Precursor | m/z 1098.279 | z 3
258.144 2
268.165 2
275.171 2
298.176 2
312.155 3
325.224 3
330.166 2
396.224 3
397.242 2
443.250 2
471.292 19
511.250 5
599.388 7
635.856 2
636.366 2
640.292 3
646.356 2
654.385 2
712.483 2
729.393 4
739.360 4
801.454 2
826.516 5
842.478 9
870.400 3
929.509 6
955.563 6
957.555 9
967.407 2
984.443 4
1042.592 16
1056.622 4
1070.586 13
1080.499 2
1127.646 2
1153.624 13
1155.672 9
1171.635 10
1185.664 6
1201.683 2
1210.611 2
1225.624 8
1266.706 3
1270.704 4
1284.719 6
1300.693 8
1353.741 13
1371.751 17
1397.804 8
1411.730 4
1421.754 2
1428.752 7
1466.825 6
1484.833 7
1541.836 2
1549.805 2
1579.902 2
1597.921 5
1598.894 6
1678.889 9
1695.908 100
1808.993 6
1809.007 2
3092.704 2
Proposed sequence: SLPVKEFQIIDTLLPGLQDEVMNIKPVQK, firm
Chemical formula: C150H250N36O44S
Monoisotopic mass: 3291.8152 Da
Explained intensity: 73%
Bond coverage: 22 of 28
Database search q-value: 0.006
Protein: Small ribosomal subunit protein uS5 (RPS2, P25443)
Protein positions: 60-88
Taxon: Saccharomyces cerevisiae
Precursor neutral mass: 3291.815 Da
Peptide ends: one end was not made by the enzyme
Residues the ladder does not order: S1-L2, K5-E6, P15-G16, N23-I24, P26-V27, Q28-K29
Fragment ions:
1695.91,y15
471.29,y4
1371.75,b12
1042.59,b9
1353.74,b12-H2O
1155.67,b10
1678.89,y15-NH3
957.56,y8
1300.69,y11
599.39,y5
1484.83,b13
1428.75,y12
1808.99,y16
929.51,b8
1185.66,y10
1466.83,b13-H2O
826.52,y7
1597.92,b14
511.25,int(PGLQD)
1056.62,y9
729.39,int(PVKEFQ)
1411.73,y12-NH3
1270.70,b11
312.16,int(IDT-H2O)
396.22,int(PGLQ)
325.22,int(PVK)
640.29,int(PGLQDE)
330.17,int(IDT)
654.39,b6
3092.70,y27
275.17,y2
801.45,b7
1579.90,b14-H2O
1541.84,y13
298.18,b3
268.17,int(LPG)
443.25,int(IIDT)
397.24,b4
258.14,y2-NH3
636.37,b6-H2O
635.86,b11++

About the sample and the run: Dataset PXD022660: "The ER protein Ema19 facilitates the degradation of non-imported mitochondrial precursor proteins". Organisms in this study: Chlamydomonas reinhardtii and Saccharomyces cerevisiae. Sample details: material: cell lysate; medium: full medium with 2% glucose; extract: GFP-Trap co-immunoprecipitation, on-bead tryptic digest. Digestion protease: trypsin. Instrument for these spectra: Q Exactive HF. Where isotope peaks gave a fragment's charge, it was converted to its singly charged m/z.